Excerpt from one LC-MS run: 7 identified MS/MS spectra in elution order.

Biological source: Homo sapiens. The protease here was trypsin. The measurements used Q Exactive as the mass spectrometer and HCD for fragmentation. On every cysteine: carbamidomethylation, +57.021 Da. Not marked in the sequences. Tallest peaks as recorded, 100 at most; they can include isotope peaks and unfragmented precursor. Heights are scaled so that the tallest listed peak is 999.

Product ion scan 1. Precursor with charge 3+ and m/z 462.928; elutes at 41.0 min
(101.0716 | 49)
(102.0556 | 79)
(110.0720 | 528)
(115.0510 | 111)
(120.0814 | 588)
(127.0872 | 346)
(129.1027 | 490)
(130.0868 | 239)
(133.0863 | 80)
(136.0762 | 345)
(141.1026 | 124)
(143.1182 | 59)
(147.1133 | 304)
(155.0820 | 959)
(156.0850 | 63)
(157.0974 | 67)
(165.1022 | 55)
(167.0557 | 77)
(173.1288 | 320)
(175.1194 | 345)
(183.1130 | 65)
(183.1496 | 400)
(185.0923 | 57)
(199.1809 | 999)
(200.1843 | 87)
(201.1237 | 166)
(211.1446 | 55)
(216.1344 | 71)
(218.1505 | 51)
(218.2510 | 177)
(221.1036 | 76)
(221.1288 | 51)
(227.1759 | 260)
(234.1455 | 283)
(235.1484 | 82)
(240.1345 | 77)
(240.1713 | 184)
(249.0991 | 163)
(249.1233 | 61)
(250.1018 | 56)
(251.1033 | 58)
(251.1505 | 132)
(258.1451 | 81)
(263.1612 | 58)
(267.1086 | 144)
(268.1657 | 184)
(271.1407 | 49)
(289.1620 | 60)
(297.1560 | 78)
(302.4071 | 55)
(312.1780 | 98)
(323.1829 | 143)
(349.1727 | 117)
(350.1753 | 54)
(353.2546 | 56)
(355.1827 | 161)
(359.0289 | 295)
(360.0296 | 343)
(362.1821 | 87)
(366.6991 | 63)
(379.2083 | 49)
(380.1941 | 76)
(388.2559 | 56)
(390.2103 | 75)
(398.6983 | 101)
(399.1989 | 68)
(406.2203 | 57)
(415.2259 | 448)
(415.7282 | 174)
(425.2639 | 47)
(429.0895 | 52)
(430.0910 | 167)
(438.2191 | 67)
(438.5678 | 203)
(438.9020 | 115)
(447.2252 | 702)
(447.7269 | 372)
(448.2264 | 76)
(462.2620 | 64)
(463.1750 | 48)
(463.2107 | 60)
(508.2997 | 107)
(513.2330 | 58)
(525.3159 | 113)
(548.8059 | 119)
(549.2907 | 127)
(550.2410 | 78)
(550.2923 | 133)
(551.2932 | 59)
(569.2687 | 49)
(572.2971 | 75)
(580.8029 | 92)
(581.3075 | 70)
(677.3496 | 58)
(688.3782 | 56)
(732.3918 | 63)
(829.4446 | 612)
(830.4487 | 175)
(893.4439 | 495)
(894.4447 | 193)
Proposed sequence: ILGPIPSHM[+15.9949]IHR
ID confidence: almost certain
Cleavages seen: 8 of 11; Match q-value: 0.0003; Residues whose order the peaks leave open: G3-I5
Fragment assignments:
199.1809 → a2
447.2252 → y7++
829.4446 → y7-CH4SO
110.0720 → imm H
893.4439 → y7
415.2259 → y7-CH4SO++
447.7269 → y7++ isotope
175.1194 → y1
227.1759 → b2
894.4447 → y7 isotope
268.1657 → int LGP
830.4487 → y7-CH4SO isotope
415.7282 → y7-CH4SO++ isotope
355.1827 → y5++
323.1829 → y5-CH4SO++
548.8059 → y10-CH4SO++
508.2997 → y4-CH4SO
398.6983 → y6++
312.1780 → y2
580.8029 → y10++
200.1843 → a2 isotope
448.2264 → y7++ 2nd isotope
572.2971 → y4
581.3075 → y10++ isotope
399.1989 → y6++ isotope
438.2191 → y7-H2O++
366.6991 → y6-CH4SO++
732.3918 → y6-CH4SO
425.2639 → y3

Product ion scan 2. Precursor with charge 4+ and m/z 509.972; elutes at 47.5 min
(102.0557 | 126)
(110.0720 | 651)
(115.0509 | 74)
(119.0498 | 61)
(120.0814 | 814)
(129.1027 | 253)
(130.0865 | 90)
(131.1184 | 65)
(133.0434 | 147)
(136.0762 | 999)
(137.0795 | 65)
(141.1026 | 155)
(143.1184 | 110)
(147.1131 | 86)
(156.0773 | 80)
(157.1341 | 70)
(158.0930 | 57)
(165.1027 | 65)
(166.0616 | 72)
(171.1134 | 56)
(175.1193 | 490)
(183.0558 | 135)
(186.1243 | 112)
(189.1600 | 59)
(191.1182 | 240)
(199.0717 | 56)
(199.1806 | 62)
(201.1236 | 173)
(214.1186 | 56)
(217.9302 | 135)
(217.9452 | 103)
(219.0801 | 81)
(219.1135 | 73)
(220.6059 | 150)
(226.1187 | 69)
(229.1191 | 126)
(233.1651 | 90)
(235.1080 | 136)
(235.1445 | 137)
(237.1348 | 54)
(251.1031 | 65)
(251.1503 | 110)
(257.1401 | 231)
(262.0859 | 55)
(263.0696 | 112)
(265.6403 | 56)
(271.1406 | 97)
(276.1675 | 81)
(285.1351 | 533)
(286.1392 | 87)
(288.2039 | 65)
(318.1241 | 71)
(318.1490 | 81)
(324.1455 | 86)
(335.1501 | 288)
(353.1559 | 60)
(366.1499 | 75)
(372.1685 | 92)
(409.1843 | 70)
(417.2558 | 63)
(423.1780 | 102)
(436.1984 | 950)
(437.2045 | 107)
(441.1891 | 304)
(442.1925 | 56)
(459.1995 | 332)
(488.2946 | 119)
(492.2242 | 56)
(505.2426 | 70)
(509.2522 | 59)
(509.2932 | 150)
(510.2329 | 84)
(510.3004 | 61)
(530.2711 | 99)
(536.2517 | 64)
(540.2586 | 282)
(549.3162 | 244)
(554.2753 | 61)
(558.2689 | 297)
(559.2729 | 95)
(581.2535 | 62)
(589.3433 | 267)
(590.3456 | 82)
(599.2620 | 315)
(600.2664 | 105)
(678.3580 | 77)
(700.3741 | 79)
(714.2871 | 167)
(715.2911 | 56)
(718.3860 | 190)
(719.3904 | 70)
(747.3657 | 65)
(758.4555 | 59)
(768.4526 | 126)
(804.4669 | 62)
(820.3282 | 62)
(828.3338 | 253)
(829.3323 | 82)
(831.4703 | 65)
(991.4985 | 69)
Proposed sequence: HFSSVM[+15.9949]DFK[+114.0429]NDYTCR
ID confidence: almost certain
Cleavages seen: 12 of 14; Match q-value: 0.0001; Residues whose order the peaks leave open: H1-F2, F8-K9
Fragment assignments:
136.0762 → imm Y
436.1984 → y3
120.0814 → imm F
110.0720 → imm H
285.1351 → b2
175.1193 → y1
459.1995 → b4
599.2620 → y4
441.1891 → b4-H2O
558.2689 → b5
335.1501 → y2
540.2586 → b5-H2O
828.3338 → y6
257.1401 → a2
714.2871 → y5
133.0434 → imm C(cam)
235.1080 → int FS
263.0696 → int M[+15.9949]D
437.2045 → y3 isotope
600.2664 → y4 isotope
530.2711 → a5
559.2729 → b5 isotope
372.1685 → b3
286.1392 → b2 isotope
829.3323 → y6 isotope
318.1241 → y2-NH3
505.2426 → int DFK[+114.0429]
137.0795 → imm Y isotope
581.2535 → y4-H2O
820.3282 → b7
353.1559 → b6++
158.0930 → y1-NH3
715.2911 → y5 isotope
442.1925 → b4-H2O isotope
262.0859 → int TC

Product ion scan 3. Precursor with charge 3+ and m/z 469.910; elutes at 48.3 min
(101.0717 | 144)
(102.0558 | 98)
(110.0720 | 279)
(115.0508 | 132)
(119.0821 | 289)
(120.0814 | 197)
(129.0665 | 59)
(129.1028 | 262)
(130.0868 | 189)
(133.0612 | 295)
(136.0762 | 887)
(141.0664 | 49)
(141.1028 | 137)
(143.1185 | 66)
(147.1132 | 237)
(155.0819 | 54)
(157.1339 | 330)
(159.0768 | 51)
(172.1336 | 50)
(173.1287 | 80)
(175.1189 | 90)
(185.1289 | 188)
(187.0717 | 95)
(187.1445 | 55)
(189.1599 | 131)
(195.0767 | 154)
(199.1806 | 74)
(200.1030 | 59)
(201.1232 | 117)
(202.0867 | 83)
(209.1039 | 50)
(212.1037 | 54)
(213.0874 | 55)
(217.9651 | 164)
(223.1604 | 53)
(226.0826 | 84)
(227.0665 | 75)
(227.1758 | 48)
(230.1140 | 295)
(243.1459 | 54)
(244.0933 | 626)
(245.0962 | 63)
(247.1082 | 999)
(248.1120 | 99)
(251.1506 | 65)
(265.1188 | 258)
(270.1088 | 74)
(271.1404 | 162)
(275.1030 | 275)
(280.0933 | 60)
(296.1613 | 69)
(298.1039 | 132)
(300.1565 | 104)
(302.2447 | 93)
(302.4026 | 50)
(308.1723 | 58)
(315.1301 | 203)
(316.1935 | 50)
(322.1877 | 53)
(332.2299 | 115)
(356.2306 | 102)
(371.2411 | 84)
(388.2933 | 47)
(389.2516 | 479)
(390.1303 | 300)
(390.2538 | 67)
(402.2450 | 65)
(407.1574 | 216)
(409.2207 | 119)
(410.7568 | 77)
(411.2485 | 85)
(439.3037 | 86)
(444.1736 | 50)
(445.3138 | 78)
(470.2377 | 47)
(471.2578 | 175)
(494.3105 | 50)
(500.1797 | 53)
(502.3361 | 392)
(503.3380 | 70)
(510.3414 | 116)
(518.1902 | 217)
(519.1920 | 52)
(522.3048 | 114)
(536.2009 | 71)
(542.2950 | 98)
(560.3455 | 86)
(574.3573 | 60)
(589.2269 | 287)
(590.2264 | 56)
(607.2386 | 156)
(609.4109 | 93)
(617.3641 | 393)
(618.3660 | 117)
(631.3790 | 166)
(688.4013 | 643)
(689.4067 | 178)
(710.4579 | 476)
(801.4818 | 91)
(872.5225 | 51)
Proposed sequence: EYDQALADLK[+114.0429]K
ID confidence: almost certain
Cleavages seen: 7 of 10; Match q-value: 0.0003; Residues whose order the peaks leave open: E1-Q4
Fragment assignments:
136.0762 → imm Y
688.4013 → y5
389.2516 → y2
617.3641 → y4
502.3361 → y3
390.1303 → b3-H2O
589.2269 → b5-H2O
275.1030 → b2-H2O
129.1028 → y1-H2O
265.1188 → a2
147.1132 → y1
518.1902 → b4-H2O
407.1574 → int YDQ
315.1301 → int DQA
130.0868 → y1-NH3
689.4067 → y5 isotope
471.2578 → int DLK[+114.0429]
607.2386 → b5
101.0717 → imm Q
618.3660 → y4 isotope
300.1565 → int LAD
542.2950 → int ADLK[+114.0429]
102.0558 → a1
801.4818 → y6
371.2411 → y2-H2O
536.2009 → b4
503.3380 → y3 isotope
390.2538 → y2 isotope
590.2264 → b5-H2O isotope
519.1920 → b4-H2O isotope
872.5225 → y7

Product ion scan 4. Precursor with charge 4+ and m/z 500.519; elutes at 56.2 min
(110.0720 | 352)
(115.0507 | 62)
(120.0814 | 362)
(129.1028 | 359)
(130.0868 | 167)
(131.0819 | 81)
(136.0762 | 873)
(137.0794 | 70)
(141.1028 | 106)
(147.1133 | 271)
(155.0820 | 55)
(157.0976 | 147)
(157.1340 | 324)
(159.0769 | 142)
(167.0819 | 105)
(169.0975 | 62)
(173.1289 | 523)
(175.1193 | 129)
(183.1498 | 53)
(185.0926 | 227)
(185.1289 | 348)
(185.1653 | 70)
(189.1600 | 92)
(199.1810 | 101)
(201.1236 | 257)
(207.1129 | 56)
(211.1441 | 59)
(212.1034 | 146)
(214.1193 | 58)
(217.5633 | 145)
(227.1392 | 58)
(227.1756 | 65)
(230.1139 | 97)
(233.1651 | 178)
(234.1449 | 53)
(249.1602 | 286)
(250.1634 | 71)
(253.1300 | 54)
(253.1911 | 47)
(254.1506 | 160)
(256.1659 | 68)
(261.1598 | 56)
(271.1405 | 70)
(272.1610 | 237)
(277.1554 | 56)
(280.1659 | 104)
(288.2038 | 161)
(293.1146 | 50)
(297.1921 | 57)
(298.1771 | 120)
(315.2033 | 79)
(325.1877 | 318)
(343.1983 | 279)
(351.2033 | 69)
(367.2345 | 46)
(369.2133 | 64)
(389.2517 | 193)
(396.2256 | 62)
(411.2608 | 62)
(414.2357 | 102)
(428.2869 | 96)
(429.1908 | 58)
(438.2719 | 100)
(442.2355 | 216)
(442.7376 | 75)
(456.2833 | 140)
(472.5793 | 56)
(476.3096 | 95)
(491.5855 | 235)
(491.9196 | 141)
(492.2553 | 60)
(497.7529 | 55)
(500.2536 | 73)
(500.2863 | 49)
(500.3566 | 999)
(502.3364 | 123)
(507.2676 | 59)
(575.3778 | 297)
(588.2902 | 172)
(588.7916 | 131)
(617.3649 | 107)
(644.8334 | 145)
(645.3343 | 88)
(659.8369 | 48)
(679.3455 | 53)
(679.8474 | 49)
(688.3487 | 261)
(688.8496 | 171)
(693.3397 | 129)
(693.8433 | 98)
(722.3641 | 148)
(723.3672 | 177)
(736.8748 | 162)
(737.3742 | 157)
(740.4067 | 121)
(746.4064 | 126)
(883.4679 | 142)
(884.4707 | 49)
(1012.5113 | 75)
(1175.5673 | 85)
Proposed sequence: LASALAPSIYEHEDIK[+114.0429]K
ID confidence: almost certain
Cleavages seen: 15 of 16; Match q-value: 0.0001; Residues whose order the peaks leave open: L1-A2
Fragment assignments:
136.0762 → imm Y
173.1289 → int SI-CO
129.1028 → y1-H2O
110.0720 → imm H
185.1289 → b2
157.1340 → a2
325.1877 → b4-H2O
249.1602 → int IY-CO
343.1983 → b4
147.1133 → y1
688.3487 → y10++
201.1236 → int SI
272.1610 → b3
491.5855 → y11+++
185.0926 → int PS
442.2355 → y6++
389.2517 → y2
588.2902 → y8++
688.8496 → y10++ isotope
130.0868 → y1-NH3
736.8748 → y11++
254.1506 → b3-H2O
737.3742 → y11++ isotope
157.0976 → int PS-CO
212.1034 → int ASA-H2O
644.8334 → y9++
159.0769 → int AS
883.4679 → y6
491.9196 → y11+++ isotope
456.2833 → b5
588.7916 → y8++ isotope
746.4064 → y5
502.3364 → y3
298.1771 → int PSI
617.3649 → y4
141.1028 → int AP-CO
167.0819 → int PS-H2O
280.1659 → int PSI-H2O
438.2719 → b5-H2O
230.1139 → int ASA
428.2869 → a5
645.3343 → y9++ isotope
1175.5673 → y8
131.0819 → int AS-CO
315.2033 → a4
1012.5113 → y7
442.7376 → y6++ isotope
250.1634 → int IY-CO isotope
137.0794 → imm Y isotope
256.1659 → int ALA
369.2133 → int LAPS
169.0975 → int AP
492.2553 → y11+++ 2nd isotope
277.1554 → int IY
497.7529 → y7-H2O++
679.3455 → y10-H2O++
293.1146 → int YE
884.4707 → y6 isotope
679.8474 → y10-H2O++ isotope

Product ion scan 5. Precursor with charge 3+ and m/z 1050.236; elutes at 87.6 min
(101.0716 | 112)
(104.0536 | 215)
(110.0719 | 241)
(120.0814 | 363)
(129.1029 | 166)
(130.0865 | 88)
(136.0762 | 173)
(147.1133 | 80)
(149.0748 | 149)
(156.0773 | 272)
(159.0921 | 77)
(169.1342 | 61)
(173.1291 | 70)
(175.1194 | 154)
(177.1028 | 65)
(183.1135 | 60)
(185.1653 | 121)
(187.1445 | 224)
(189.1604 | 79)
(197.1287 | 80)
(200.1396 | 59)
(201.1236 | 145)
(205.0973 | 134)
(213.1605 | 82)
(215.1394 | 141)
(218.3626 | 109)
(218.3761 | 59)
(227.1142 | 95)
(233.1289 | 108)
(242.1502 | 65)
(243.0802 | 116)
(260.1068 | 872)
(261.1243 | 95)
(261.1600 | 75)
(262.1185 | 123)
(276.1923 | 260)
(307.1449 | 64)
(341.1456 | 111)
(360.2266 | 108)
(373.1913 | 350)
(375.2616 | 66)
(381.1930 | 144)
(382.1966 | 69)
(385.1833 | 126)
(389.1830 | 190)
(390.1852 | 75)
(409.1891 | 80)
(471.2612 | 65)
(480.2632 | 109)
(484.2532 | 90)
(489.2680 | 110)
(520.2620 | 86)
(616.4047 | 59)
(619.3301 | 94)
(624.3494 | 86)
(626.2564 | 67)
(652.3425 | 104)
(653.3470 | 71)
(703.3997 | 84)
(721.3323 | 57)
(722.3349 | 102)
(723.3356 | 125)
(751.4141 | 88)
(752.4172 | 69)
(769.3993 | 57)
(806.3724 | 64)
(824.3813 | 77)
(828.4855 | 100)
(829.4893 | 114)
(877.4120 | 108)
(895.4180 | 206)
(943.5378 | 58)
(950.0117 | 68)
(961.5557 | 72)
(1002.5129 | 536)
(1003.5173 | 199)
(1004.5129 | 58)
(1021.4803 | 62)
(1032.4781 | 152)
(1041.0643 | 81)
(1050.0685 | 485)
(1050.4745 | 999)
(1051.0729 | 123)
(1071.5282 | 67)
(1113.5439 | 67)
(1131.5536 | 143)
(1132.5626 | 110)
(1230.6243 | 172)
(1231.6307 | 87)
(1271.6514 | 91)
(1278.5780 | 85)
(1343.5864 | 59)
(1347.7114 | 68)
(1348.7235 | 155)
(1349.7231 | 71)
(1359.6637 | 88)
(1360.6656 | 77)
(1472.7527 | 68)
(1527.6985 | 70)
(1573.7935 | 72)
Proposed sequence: MQIFVKTLTGK[+114.0429]TITLEVEPSDTIENVK
ID confidence: almost certain
Cleavages seen: 15 of 26; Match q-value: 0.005; Residues whose order the peaks leave open: M1-Q2, K6-L8, T9-I13, P19-D21, T22-I23, N25-V26
Fragment assignments:
260.1068 → b2
1002.5129 → y9
120.0814 → imm F
373.1913 → b3
104.0536 → imm M
1003.5173 → y9 isotope
1230.6243 → y11
129.1029 → y1-H2O
1131.5536 → y10
243.0802 → b2-NH3
101.0716 → imm Q
1132.5626 → y10 isotope
489.2680 → y4
360.2266 → y3
619.3301 → b5
1359.6637 → y12
130.0865 → y1-NH3
1231.6307 → y11 isotope
520.2620 → b4
703.3997 → y6
147.1133 → y1
1360.6656 → y12 isotope
1573.7935 → y14
961.5557 → b8
1472.7527 → y13
1113.5439 → y10-H2O
471.2612 → y4-H2O
1004.5129 → y9 2nd isotope
943.5378 → b8-H2O

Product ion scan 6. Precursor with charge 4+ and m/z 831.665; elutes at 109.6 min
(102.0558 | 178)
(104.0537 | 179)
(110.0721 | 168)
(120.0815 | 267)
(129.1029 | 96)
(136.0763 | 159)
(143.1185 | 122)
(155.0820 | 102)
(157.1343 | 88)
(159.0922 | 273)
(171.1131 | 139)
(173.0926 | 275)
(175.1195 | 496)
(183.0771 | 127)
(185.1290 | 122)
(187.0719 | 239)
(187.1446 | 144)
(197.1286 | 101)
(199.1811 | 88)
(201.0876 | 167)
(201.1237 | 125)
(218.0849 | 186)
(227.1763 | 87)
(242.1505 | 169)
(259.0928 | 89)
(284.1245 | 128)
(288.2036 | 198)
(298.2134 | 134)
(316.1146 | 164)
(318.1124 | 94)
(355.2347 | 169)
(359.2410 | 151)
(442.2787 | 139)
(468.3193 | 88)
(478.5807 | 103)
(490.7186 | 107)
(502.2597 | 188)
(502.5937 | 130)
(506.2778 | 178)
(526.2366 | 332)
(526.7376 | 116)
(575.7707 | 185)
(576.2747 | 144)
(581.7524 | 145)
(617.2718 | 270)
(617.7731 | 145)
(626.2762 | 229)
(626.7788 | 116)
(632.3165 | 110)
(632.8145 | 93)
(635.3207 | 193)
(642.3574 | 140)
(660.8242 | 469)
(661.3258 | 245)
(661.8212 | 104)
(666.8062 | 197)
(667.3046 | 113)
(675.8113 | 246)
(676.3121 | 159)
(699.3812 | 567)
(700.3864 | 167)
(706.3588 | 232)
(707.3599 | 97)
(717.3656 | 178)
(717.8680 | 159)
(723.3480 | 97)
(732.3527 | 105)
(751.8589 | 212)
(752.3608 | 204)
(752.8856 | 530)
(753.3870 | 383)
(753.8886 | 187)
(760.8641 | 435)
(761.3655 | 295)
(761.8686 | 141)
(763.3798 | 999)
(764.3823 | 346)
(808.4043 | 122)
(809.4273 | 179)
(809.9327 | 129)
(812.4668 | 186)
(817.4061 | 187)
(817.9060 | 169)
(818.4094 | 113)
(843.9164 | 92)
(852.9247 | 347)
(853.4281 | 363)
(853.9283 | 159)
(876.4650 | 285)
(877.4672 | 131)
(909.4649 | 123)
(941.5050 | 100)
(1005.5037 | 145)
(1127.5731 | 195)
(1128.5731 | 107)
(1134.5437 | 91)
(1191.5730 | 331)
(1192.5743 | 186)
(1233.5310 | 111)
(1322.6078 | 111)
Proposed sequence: EAPADM[+15.9949]GAHQGVAVLGIALIAMGEEIGAEM[+15.9949]ALR
ID confidence: almost certain
Cleavages seen: 20 of 32; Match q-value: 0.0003; Residues whose order the peaks leave open: E1-A2, P3-A13, I20-A21
Fragment assignments:
763.3798 → y7
699.3812 → y7-CH4SO
175.1195 → y1
760.8641 → b16++
853.4281 → b18++ isotope
852.9247 → b18++
764.3823 → y7 isotope
1191.5730 → y11
761.3655 → b16++ isotope
876.4650 → y8
173.0926 → a2
617.2718 → b13-H2O++
675.8113 → b14++
187.0719 → int AD
706.3588 → y6
626.2762 → b13++
751.8589 → b16-H2O++
752.3608 → b16-H2O++ isotope
288.2036 → y2
666.8062 → b14-H2O++
1127.5731 → y11-CH4SO
635.3207 → y5
817.4061 → b17++
1192.5743 → y11 isotope
812.4668 → y8-CH4SO
104.0537 → imm M
102.0558 → a1
506.2778 → y4
242.1505 → int GIA
355.2347 → int LGIA
817.9060 → b17++ isotope
110.0721 → imm H
201.0876 → b2
700.3864 → y7-CH4SO isotope
316.1146 → int GEE
853.9283 → b18++ 2nd isotope
676.3121 → b14++ isotope
359.2410 → y3
581.7524 → b12-H2O++
617.7731 → b13-H2O++ isotope
1005.5037 → y9
761.8686 → b16++ 2nd isotope
642.3574 → y6-CH4SO
171.1131 → int VA
442.2787 → y4-CH4SO
298.2134 → int IAL
877.4672 → y8 isotope
284.1245 → int PAD
183.0771 → b2-H2O
909.4649 → b19++
143.1185 → int VA-CO
808.4043 → b17-H2O++
185.1290 → int IA
626.7788 → b13++ isotope
818.4094 → b17++ 2nd isotope
667.3046 → b14-H2O++ isotope
1322.6078 → y12
1233.5310 → b13-H2O
1128.5731 → y11-CH4SO isotope
732.3527 → b15++
941.5050 → y9-CH4SO
723.3480 → b15-H2O++
707.3599 → y6 isotope
318.1124 → int MGE
843.9164 → b18-H2O++
1134.5437 → y10
259.0928 → int EE
157.1343 → int IA-CO
199.1811 → int LI-CO
227.1763 → int LI

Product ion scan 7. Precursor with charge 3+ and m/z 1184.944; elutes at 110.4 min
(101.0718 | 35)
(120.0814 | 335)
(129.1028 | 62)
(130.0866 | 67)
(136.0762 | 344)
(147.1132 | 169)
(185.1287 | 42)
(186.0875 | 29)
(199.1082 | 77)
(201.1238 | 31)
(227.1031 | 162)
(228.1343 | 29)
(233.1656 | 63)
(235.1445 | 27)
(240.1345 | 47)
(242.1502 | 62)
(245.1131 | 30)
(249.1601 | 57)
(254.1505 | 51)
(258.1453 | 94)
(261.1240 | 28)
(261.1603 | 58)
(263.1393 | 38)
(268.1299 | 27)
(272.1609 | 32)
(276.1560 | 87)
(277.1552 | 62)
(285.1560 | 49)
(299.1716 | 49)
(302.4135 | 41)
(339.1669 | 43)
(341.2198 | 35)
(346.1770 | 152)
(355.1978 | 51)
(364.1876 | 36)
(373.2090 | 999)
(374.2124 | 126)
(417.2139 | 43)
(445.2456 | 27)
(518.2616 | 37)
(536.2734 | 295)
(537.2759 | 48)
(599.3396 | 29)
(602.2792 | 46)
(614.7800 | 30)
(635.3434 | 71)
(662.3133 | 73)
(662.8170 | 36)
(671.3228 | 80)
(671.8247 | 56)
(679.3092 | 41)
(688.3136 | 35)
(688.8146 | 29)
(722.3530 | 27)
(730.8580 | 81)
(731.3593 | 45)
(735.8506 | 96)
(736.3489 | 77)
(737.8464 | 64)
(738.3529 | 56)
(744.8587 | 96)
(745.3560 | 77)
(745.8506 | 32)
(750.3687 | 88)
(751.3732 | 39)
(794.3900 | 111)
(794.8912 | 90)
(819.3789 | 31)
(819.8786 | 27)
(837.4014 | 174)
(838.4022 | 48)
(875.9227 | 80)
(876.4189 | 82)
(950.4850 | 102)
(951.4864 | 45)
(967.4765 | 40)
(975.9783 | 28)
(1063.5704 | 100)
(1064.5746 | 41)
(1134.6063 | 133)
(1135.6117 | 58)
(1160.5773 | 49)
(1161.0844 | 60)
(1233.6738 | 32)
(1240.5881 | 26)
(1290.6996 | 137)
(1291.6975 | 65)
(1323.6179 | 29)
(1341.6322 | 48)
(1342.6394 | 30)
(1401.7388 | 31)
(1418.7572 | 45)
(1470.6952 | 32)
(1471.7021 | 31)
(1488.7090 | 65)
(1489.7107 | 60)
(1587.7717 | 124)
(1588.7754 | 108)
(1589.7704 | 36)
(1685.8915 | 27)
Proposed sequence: IFLENLEHEDTFVYLSAIQGVALLSDVYPEK
ID confidence: almost certain
Cleavages seen: 20 of 30; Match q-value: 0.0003; Residues whose order the peaks leave open: I1-F2, L3-D10, L15-S16, A17-I18
Fragment assignments:
373.2090 → y3
136.0762 → imm Y
120.0814 → imm F
536.2734 → y4
837.4014 → y7
147.1132 → y1
227.1031 → int PE
346.1770 → int YLS-H2O
1290.6996 → y12
1134.6063 → y10
374.2124 → y3 isotope
1587.7717 → b13
794.3900 → b13++
1588.7754 → b13 isotope
950.4850 → y8
1063.5704 → y9
735.8506 → b12-H2O++
744.8587 → b12++
258.1453 → y2-H2O
794.8912 → b13++ isotope
750.3687 → y6
276.1560 → y2
876.4189 → b14++ isotope
875.9227 → b14++
671.3228 → b11++
199.1082 → int PE-CO
745.3560 → b12++ isotope
736.3489 → b12-H2O++ isotope
662.3133 → b11-H2O++
635.3434 → y5
130.0866 → y1-NH3
1291.6975 → y12 isotope
1488.7090 → b12
233.1656 → a2
129.1028 → y1-H2O
242.1502 → int IQ
277.1552 → int YL
1489.7107 → b12 isotope
1161.0844 → b20++ isotope
261.1603 → b2
1135.6117 → y10 isotope
249.1601 → int YL-CO
671.8247 → b11++ isotope
254.1505 → int LSA-H2O
355.1978 → y3-H2O
299.1716 → int IQG
1160.5773 → b20++
285.1560 → int QGV
537.2759 → y4 isotope
838.4022 → y7 isotope
1341.6322 → b11
951.4864 → y8 isotope
1418.7572 → y13
185.1287 → int AI
1064.5746 → y9 isotope
967.4765 → b16-NH3++
751.3732 → y6 isotope
263.1393 → int VY
518.2616 → y4-H2O
1589.7704 → b13 2nd isotope
364.1876 → int YLS
662.8170 → b11-H2O++ isotope
101.0718 → imm Q
341.2198 → int GVAL
272.1609 → int LSA
1470.6952 → b12-H2O
1233.6738 → y11
201.1238 → int LS
1401.7388 → y13-NH3
1471.7021 → b12-H2O isotope
1342.6394 → b11 isotope
1323.6179 → b11-H2O
186.0875 → int QG
228.1343 → int NL
975.9783 → b16++
261.1240 → int YP
235.1445 → int VY-CO
1240.5881 → b10